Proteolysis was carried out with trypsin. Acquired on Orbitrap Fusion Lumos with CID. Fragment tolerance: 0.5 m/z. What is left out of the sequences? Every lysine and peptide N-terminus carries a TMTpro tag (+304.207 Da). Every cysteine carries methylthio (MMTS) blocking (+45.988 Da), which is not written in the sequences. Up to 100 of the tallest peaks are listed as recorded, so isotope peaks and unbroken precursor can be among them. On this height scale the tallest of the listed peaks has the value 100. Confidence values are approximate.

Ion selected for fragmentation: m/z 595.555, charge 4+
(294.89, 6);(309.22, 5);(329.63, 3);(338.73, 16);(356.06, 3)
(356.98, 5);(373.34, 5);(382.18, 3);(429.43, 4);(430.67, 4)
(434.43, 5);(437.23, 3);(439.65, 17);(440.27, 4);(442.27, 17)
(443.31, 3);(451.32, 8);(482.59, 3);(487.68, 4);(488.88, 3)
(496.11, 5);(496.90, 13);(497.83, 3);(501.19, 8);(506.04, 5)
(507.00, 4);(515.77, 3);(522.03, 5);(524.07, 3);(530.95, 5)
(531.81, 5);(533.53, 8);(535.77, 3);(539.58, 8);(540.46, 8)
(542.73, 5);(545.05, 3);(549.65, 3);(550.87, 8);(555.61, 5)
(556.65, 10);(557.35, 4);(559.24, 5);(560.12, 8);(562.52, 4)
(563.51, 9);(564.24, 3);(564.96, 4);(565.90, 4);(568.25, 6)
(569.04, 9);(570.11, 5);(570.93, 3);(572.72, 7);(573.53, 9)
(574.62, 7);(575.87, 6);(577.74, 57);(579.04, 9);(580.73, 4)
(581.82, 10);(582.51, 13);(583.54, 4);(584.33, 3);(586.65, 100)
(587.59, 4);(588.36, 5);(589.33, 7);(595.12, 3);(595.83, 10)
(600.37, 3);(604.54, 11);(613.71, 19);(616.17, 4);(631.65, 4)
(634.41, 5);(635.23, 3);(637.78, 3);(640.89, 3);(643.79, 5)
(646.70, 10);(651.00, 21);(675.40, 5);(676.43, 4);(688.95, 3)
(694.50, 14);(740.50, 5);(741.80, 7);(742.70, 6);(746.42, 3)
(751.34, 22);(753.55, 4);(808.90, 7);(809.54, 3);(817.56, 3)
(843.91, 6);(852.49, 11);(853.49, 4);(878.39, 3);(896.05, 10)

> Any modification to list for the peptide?
No modifications to list.

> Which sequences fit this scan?
HFSSDNSTSTHQASHK (confidence 0.99)

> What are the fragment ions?
439.65 b5++ | 442.27 b1 | 443.31 b1 isotope | 451.32 y1 | 540.46 b7++ | 569.04 b13+++ or y13+++ | 581.82 b8-H2O++ | 588.36 y2 | 589.33 b2 | 646.70 y15+++ | 651.00 y9++ | 675.40 y3 | 694.50 y10++ | 746.42 y4 | 751.34 y11++ | 852.49 y13++ | 878.39 b5 | 896.05 y14++

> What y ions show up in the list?
y1, y2, y3, y4, y9, y10, y11, y13, y14 and y15.

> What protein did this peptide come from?
Lysine-rich coiled-coil protein 1 (KRCC1, Q9NPI7), residues 139 to 154.

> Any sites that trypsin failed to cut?
None present.